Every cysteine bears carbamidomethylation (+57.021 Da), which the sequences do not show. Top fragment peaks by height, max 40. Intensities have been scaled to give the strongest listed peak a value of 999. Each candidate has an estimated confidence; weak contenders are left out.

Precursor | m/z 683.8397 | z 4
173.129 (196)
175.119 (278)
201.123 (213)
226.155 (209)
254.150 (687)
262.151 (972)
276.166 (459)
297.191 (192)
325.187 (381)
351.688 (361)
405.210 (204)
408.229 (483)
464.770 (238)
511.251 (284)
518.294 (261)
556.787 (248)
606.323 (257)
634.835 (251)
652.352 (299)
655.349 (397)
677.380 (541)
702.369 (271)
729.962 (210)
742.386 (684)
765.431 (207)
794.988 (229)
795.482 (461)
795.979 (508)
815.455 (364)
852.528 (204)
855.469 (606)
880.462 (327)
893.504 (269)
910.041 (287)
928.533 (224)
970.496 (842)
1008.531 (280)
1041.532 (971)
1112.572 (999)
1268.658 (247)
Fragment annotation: 351.688 b6^2, 408.229 b7^2, 464.770 b8^2, 652.352 y5, 702.369 b6, 765.431 y6, 815.455 b7, 880.462 y7, 928.533 b8, 1008.531 y8
Leading candidate: HLHSINLLSSESGGYEQDINFLMK (0.90)
Modifications: none
Formula: C120H186N32O39S
Monoisotopic mass: 2731.3276 Da
Bond coverage: 7 of 23
Observed mass: 2731.330 Da

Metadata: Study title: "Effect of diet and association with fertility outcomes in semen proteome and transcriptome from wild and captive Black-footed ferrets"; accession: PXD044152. Taxon: Mustela nigripes. Sample details: material: semen (pooled by diet group); method: C18 nanoLC 60 min, Orbitrap Exploris 480, data-dependent acquisition. Digestion: trypsin.